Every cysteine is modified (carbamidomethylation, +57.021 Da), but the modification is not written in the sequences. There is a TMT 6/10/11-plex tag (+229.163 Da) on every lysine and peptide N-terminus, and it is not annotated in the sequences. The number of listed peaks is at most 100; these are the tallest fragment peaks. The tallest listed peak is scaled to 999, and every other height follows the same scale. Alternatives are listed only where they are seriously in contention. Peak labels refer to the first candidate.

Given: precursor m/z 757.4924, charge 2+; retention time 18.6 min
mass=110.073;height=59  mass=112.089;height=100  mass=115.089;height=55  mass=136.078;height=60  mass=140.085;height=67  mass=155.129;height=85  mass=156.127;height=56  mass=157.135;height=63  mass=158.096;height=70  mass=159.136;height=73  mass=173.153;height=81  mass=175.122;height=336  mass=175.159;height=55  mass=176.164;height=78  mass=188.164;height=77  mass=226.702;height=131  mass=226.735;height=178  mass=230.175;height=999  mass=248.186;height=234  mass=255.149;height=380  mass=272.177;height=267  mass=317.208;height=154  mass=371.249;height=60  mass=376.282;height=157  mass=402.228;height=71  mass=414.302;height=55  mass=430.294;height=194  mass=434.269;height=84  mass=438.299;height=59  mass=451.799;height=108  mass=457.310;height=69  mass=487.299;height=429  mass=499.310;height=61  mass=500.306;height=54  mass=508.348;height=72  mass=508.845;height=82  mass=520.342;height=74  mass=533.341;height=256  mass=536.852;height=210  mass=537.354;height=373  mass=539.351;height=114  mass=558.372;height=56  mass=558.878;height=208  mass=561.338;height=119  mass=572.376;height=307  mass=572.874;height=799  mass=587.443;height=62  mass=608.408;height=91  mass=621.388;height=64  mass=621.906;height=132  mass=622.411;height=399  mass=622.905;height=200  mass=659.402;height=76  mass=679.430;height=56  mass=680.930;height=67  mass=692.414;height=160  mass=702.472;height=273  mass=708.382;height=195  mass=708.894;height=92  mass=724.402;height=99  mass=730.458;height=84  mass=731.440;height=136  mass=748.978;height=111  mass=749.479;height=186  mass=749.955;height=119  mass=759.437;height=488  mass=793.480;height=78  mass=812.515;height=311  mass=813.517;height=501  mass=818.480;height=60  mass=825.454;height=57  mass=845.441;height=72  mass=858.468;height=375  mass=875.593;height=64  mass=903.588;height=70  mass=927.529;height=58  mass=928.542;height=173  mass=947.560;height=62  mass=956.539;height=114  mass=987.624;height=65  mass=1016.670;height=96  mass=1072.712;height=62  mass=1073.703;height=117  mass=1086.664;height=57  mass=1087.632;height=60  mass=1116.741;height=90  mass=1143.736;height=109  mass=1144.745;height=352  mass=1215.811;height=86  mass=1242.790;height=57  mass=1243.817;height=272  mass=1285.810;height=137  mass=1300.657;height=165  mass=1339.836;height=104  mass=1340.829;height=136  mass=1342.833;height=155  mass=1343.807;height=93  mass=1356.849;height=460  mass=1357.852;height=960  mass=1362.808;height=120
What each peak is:
y1 +R 175.122
y2 +P 272.177
y3 +V 371.249
y5 +GA 499.310
y8 +SII 812.515
y9 +D 927.529
b1 +K 587.443
b2 +D 702.472
b5²⁺ +SII 508.348
b6 +G 1072.712
b6²⁺ 536.852
b7 +A 1143.736
b7²⁺ 572.376
b8 +V 1242.790
b8²⁺ 621.906
b9 +P 1339.836
y1-NH3 158.096
y2-NH3 255.149
precursor-NH3²⁺ 748.978
Imm-R-NH3 112.089
whole tag 230.175
b5²⁺ M+1 508.845
precursor-NH3²⁺ M+1 749.479
b9 M+1 1340.829
Shortlist:
* KDSIIGAVPR	0.99
Elemental formula: C62[13C]8H122N16[15N]2O18 | Calculated monoisotopic mass: 1512.9394 Da | Error: +20.4 ppm | Residues the ladder does not order: S3-I5

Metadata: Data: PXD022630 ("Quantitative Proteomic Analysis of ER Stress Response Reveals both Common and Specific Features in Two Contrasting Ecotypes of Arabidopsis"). Material from Arabidopsis thaliana was analysed. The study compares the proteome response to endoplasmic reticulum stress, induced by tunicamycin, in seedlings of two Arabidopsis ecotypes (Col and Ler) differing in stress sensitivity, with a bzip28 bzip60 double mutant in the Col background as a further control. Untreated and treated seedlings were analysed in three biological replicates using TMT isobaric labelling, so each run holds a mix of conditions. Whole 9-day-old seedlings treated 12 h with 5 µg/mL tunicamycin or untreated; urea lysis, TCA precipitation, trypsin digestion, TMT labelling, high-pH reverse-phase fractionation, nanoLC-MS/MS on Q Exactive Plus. Sample details: material: whole seedlings. Enzymatic digestion was performed using trypsin. Which fragmentation method? HCD.